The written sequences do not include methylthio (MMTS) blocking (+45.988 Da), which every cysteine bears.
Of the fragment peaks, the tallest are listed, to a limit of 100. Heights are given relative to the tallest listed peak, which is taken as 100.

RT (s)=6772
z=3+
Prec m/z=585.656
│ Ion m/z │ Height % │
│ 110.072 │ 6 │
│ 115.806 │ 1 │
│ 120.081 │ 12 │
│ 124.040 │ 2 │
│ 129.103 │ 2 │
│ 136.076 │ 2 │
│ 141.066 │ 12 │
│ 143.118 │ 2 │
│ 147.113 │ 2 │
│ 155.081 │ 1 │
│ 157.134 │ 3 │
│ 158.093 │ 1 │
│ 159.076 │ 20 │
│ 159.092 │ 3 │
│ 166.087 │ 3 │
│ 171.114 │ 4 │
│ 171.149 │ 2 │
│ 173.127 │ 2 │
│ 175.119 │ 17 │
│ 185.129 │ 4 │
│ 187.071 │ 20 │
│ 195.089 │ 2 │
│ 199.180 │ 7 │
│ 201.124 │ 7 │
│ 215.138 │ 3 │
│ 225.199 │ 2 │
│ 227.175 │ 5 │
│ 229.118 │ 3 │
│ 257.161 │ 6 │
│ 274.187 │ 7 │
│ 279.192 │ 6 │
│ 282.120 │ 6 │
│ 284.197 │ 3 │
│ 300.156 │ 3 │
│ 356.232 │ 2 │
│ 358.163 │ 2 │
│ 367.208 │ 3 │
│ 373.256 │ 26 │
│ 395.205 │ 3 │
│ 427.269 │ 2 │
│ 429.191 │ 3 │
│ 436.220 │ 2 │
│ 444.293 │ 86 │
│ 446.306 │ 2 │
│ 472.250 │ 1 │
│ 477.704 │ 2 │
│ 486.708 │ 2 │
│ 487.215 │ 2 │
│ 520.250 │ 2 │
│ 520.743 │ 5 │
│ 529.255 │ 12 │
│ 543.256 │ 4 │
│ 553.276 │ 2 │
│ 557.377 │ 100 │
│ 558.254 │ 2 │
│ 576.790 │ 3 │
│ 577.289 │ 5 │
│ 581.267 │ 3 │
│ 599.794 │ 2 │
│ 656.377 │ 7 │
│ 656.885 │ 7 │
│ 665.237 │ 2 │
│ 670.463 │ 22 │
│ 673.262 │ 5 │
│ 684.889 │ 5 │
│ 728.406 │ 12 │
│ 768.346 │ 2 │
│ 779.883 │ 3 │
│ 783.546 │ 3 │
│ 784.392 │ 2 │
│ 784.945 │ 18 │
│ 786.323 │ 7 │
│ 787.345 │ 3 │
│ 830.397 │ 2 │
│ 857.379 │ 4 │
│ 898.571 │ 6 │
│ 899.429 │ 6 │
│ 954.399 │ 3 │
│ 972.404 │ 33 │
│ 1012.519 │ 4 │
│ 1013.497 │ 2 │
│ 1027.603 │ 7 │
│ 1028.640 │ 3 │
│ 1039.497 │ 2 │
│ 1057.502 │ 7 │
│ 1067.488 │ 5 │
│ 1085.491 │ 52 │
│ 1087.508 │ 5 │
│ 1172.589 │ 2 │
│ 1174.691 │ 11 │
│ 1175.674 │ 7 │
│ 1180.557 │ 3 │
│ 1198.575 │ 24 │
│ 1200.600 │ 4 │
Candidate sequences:
1. GELSGHFEDLLLAVVR (0.99)
Mods: none
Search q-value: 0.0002
Source protein: Annexin A3 (Anxa3, P14669)
Protein positions: 231-246
Residues the ladder does not order: G1-E2
Fragment ions: y1+ at 175.119 | y2+ at 274.187 | y3+ at 373.256 | y4+ at 444.293 | y5+ at 557.377 | y5++ at 279.192 | y6+ at 670.463 | y7+ at 783.546 | y8+ at 898.571 | y9+ at 1027.603 | y10+ at 1174.691 | y11++ at 656.377 | y12++ at 684.889 | y13++ at 728.406 | y14++ at 784.945 | b2+ at 187.071 | b3+ at 300.156 | b6+ at 581.267 | b8+ at 857.379 | b8++ at 429.191 | b9+ at 972.404 | b9++ at 486.708 | b10+ at 1085.491 | b10++ at 543.256 | b11+ at 1198.575 | b11++ at 599.794 | y1-NH3+ at 158.093 | y2-NH3+ at 257.161 | y3-NH3+ at 356.232 | y4-NH3+ at 427.269 | b9-H2O+ at 954.399 | b9-H2O++ at 477.704 | b10-H2O+ at 1067.488 | b11-H2O+ at 1180.557 | a2+ at 159.076 | a6+ at 553.276 | a10+ at 1057.502 | int AV-CO at 143.118 | int LA-CO at 157.134 | int AV at 171.114 | int LS-CO at 173.127 | int LA at 185.129 | int GH at 195.089 | int LL-CO at 199.180 | int LS at 201.124 | int LL at 227.175 | int DL at 229.118 | int SGH at 282.120 | int LAV at 284.197 | int EDL at 358.163 | int LSGH at 395.205 | H immonium at 110.072 | F immonium at 120.081 | b9++ M+1 at 487.215 | y11++ M+1 at 656.885

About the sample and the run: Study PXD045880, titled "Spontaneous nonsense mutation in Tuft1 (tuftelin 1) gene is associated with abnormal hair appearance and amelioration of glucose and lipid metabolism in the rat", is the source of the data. Biological source: Rattus norvegicus. Experimental condition: strain: BXH6 recombinant inbred; material: liver; genotype: wild type. The protease here was trypsin. MS/MS on Orbitrap Exploris 480, fragmentation by HCD.